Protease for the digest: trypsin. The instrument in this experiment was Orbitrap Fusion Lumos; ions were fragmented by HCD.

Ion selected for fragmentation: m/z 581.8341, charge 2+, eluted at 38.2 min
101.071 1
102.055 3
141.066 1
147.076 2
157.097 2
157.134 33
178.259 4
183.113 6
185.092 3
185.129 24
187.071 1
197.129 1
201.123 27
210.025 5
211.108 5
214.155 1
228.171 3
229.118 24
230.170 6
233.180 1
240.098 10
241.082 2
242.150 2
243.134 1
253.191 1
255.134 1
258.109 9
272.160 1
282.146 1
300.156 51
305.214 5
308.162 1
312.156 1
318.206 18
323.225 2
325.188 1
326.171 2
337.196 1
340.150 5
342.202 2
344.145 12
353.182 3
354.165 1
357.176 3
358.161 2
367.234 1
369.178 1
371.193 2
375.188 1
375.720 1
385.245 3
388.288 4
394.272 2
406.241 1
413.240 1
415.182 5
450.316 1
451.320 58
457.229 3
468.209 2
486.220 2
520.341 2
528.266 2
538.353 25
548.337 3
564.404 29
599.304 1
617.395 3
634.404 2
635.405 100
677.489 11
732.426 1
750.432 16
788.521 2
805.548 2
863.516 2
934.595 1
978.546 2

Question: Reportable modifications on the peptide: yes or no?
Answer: Yes, it has a TMTpro tag on K8.

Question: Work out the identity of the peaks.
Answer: 635.41 y3, 451.32 y1, 300.16 b3, 157.13 a2, 201.12 int LD-CO, 538.35 y2, 185.13 b2, 229.12 int LD, 750.43 y4, 344.15 int DLD, 305.21 tag ion, 385.25 a4, 185.09 int PS, 617.40 y3-H2O, 457.23 int LDLD, 326.17 int LDP, 863.52 y5, 520.34 y2-H2O, 978.55 y6, 342.20 int LDL, 157.10 int PS-CO, 528.27 b5, 413.24 b4, 375.72 y4²⁺, 282.15 b3-H2O, 732.43 y4-H2O, 272.16 a3

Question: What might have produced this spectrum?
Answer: ALDLDPSK(+304.21) (0.99)

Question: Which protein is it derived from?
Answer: 3-ketoacyl-CoA thiolase, mitochondrial (Acaa2, Q8BWT1), residues 333 to 340.